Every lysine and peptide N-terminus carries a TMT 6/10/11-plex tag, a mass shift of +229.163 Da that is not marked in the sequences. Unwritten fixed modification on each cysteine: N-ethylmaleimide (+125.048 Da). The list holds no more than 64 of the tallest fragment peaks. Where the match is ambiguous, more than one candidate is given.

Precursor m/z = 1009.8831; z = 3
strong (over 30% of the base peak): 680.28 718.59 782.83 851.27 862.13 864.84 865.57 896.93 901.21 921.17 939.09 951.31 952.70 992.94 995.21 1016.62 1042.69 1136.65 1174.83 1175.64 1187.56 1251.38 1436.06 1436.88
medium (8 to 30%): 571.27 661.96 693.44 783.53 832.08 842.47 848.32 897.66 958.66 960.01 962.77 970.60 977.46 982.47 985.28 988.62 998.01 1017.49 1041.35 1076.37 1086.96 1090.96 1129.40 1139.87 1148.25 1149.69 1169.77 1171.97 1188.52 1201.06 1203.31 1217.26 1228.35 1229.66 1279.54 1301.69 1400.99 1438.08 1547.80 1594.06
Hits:
1) YTADGKEVLEYLGNPANYPVSIR (0.90)
Modifications: only the fixed ones
Precursor error: +5.1 ppm
Source protein: Trafficking protein particle complex subunit 4 (Trappc4, Q9ES56)
Position in protein: 75-97
Precursor neutral mass: 3026.627 Da
Order taken from the database: Y1-D4, G5-V8, E10-Y11, G13-N14, P15-A16, N17-Y18, P19-R23
Peak annotations: 571.27 is y5 | 661.96 is b8^2 | 680.28 is b4 | 718.59 is b9^2 | 848.32 is y7 | 864.84 is b11^2 | 921.17 is b12^2 | 958.66 is y17-H2O^2 | 1016.62 is y9 | 1017.49 is y9 iso1 | 1090.96 is b16^2 | 1174.83 is y19^2 | 1187.56 is y11 | 1188.52 is y11 iso1 | 1436.06 is b9 | 1547.80 is b10-NH3

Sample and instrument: This sample is of Mus musculus origin. Tissue homogenized with TCEP and iodoacetamide or NEM alkylation, LysC/trypsin digestion, C18 SPE; nanoLC C18 180 min gradient, data-dependent MS/MS on Orbitrap (Fusion/Velos), some experiments with TMT SPS-MS3 quantitation. Protease for the digest: trypsin. Acquired on LTQ Orbitrap Velos with CID. The fragment scans are low resolution (about ±0.5 m/z).